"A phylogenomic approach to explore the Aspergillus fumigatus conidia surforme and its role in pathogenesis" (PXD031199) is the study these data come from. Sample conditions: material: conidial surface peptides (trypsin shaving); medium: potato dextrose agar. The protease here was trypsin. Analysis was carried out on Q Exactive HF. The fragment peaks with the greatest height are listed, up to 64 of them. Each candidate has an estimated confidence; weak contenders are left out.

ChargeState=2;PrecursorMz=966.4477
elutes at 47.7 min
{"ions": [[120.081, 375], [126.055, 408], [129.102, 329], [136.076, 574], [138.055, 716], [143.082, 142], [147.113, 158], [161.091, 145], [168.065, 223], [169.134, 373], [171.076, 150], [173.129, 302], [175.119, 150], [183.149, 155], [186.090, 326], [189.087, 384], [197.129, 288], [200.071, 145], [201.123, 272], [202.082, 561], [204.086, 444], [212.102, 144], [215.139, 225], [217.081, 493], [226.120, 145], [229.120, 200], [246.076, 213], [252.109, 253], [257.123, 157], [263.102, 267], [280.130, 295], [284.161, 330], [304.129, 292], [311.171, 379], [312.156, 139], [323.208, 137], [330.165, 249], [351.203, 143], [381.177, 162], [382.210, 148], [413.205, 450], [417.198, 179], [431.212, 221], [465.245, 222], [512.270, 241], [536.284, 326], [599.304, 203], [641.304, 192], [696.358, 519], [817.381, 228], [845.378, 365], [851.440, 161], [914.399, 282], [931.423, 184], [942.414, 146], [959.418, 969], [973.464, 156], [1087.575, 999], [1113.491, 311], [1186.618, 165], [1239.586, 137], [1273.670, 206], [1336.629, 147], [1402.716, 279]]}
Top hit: STLDQYHNPGPVNAASNF (confidence 90%)
Elemental formula: C84H122N24O29 | Theoretical neutral mass: 1930.8810 Da | Mass error: -0.1 ppm | Bond coverage: 6 of 17 | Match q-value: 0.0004 | Order not shown by the fragments: S1-T2, L3-D4, Q5-H7, P9-G10, P11-S16, N17-F18
Fragment matches: Imm-F (120.08) | Imm-Y (136.08) | a2 (161.09) | b2-18 (171.08) | b2 (189.09) | internal NAA (257.12) | y2-17 (263.10) | y2 (280.13) | b3-18 (284.16) | internal PVN (311.17) | internal TLD-18 (312.16) | internal TLD (330.17) | internal PGPV (351.20) | internal PVNA (382.21) | b4 (417.20) | internal PGPVN (465.25) | internal PGPVNA (536.28) | a7 (817.38) | b7 (845.38) | a8 (931.42) | b8 (959.42) | y10 (973.46) | b10 (1113.49)